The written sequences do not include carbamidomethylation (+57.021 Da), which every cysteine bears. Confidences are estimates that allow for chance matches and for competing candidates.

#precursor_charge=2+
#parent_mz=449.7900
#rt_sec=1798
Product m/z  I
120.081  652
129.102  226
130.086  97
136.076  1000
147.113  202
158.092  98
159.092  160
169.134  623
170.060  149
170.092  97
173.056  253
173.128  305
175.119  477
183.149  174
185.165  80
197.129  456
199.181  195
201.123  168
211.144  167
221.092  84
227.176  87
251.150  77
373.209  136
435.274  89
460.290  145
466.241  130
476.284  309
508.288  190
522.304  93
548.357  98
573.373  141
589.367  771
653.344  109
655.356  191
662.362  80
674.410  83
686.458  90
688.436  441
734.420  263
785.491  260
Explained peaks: y1 = 175.119, y4 = 476.284, y5 = 589.367, y6 = 688.436, y7 = 785.491, b2 = 211.144, y1-NH3 = 158.092, a2 = 183.149
Top candidate: IPVISLTR
ID confidence: 99%
Could also be: none close
Calculated monoisotopic mass: 897.5648 Da
Precursor mass error: +0.8 ppm
Share of listed intensity explained: 29%
Bonds covered: 5 of 7
Neutral mass: 897.565 Da
Order taken from the database: S5-T7

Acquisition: Protease for the digest: trypsin. Run on Q Exactive HF, fragmented with HCD.